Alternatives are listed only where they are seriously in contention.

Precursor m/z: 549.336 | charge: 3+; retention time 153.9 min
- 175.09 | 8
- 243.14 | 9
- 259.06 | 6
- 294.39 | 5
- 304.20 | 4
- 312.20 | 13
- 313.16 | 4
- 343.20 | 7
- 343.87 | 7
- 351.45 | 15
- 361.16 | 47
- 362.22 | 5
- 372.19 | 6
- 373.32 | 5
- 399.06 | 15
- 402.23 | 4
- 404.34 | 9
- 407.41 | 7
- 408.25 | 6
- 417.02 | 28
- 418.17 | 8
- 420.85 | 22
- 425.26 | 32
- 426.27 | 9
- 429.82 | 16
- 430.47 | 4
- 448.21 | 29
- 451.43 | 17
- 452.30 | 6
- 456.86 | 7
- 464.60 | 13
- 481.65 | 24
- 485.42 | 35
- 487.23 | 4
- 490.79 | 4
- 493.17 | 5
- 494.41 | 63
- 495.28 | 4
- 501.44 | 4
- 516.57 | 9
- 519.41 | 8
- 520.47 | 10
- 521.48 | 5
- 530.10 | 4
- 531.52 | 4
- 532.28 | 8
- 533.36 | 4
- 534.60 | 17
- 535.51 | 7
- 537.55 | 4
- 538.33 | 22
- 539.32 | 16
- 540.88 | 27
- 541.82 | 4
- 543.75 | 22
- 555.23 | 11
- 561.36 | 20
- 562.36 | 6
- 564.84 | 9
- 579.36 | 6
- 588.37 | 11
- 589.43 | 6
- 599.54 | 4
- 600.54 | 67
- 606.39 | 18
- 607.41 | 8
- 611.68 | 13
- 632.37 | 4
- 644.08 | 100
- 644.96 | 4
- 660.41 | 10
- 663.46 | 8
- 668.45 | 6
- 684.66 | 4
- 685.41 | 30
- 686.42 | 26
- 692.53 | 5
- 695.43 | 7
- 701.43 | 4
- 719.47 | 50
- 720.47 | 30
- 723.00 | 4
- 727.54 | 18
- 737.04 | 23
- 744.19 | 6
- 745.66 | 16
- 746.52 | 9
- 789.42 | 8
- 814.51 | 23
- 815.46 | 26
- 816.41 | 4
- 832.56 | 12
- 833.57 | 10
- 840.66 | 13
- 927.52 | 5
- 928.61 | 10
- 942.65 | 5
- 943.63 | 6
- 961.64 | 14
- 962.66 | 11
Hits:
- [TMTpro]-LSTLIEFLLHR, probability 99%
Modifications: a TMTpro tag on the N-terminus
Chemical formula: C71[13C]7H129N17[15N]2O19
Theoretical neutral mass: 1644.9888 Da
Share of listed intensity explained: 27%
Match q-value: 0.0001
Residues whose order the peaks leave open: L1-T3
Annotation:
b4: 719.47
y3: 425.26
b4 isotope: 720.47
y5: 685.41
b5 2+: 417.02
y6: 814.51
y4: 538.33
b10-H2O 2+: 727.54
b3: 606.39
b6: 961.64
y2: 312.20
b8 2+: 611.68
y7 2+: 464.60
b5: 832.56
b3-H2O: 588.37
b6 isotope: 962.66
y3 isotope: 426.27
b3 isotope: 607.41
y1: 175.09
y5 2+: 343.20
y7: 927.52
b4-H2O: 701.43

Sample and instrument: The origin of the sample is Homo sapiens. HEK293T cells were subjected to Torin1 treatment or withdrawal of single amino acids, and newly synthesized proteins were labelled with azidohomoalanine, enriched on streptavidin and quantified by TMTpro 16plex. Sample conditions: strain: HEK293T; material: cultured cells; extract: AHA-labelled newly synthesized proteins, streptavidin enrichment. Enzyme used for proteolysis: trypsin. Mass spectrometer: Orbitrap Fusion Lumos. Fragmentation method: CID. Fragments were measured at unit resolution, so match them within 0.5 m/z.